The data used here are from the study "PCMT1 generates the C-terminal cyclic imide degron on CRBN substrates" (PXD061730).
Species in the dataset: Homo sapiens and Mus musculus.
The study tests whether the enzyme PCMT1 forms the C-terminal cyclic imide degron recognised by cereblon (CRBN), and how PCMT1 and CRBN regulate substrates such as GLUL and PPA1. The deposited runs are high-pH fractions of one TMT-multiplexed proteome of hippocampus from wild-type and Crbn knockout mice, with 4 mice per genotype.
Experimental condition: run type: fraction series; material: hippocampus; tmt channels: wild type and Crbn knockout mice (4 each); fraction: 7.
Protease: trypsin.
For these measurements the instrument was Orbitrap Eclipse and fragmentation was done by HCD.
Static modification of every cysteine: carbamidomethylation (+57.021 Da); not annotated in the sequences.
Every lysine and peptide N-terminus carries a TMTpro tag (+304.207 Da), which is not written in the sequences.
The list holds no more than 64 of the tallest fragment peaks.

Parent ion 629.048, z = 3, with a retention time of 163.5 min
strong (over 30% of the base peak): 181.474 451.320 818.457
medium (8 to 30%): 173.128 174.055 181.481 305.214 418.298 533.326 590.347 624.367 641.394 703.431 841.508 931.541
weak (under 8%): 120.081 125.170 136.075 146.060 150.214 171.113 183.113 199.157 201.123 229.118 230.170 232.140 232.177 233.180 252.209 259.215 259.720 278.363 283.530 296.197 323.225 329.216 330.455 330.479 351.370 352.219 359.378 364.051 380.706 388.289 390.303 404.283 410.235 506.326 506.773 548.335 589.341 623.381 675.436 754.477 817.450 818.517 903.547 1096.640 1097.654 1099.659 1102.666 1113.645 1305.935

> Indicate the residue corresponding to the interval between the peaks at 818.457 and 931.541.
Observed difference: 113.084. Matching residue: leucine or isoleucine (L/I). Residue mass: 113.084.

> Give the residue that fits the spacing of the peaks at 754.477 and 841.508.
Spacing 87.031 -> serine (S), residue mass 87.032.

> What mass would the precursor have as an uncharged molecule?
Neutral mass = 3 × (m/z − 1.00728) = 1884.122 Da.

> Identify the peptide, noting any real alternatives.
  LDGLDLISIW(kyn)K | 90%

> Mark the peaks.
451.32	y1+
641.39	y2+
754.48	y3+
841.51	y4+
418.30	b1+
533.33	b2+
590.35	b3+
703.43	b4+
818.46	b5+
931.54	b6+
623.38	y2-H2O+
624.37	y2-NH3+
1113.65	b8-H2O+
390.30	a1+
675.44	a4+
903.55	a6+
171.11	internal GL
173.13	internal IS-CO
183.11	internal IS-H2O
201.12	internal IS
229.12	internal LD
305.21	tag ion

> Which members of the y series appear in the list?
y1, y2, y3 and y4.

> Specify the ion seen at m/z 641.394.
The ion y2+ accounts for m/z 641.394: the last 2 residues (WK), charge 1+.

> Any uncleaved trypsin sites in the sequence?
Missed sites: 0.

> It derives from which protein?
Alkaline phosphatase, tissue-nonspecific isozyme (Alpl, P09242, Mus musculus), residues 247 to 257 (shared; other genes: 1).